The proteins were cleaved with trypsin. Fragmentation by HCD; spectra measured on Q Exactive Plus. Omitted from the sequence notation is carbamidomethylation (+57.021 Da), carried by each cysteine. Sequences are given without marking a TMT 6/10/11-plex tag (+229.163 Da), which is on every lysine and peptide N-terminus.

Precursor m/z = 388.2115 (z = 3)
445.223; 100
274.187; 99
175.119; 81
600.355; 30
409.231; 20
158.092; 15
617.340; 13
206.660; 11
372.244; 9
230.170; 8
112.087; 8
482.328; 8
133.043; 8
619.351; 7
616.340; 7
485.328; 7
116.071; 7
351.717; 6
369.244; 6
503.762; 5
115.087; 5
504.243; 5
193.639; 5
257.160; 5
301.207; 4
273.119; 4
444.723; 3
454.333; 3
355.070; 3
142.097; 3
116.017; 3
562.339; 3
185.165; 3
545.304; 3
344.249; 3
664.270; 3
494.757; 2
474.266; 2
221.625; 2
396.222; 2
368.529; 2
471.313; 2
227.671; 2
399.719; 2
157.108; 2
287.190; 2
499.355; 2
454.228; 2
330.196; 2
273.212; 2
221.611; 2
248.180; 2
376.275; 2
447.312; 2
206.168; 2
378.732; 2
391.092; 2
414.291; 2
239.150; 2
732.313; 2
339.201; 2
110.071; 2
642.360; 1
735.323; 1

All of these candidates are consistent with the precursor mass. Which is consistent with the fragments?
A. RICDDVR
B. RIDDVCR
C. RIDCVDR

Choice A, RICDDVR. Matched ions (b and y): 9 for A, 5 for B and 5 for C.

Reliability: 95%
Identified fragments:
imm R-NH3: 112.09
imm C(cam): 133.04
y1-H2O: 157.11
y1-NH3: 158.09
y1: 175.12
b1++: 193.64
tag ion: 230.17
y2-NH3: 257.16
y2: 274.19
b3++: 330.20
CDD internal: 391.09
b5++: 445.22
b2-NH3: 482.33
b6++: 494.76
b2: 499.36
y4: 504.24
b3-NH3: 642.36
y5: 664.27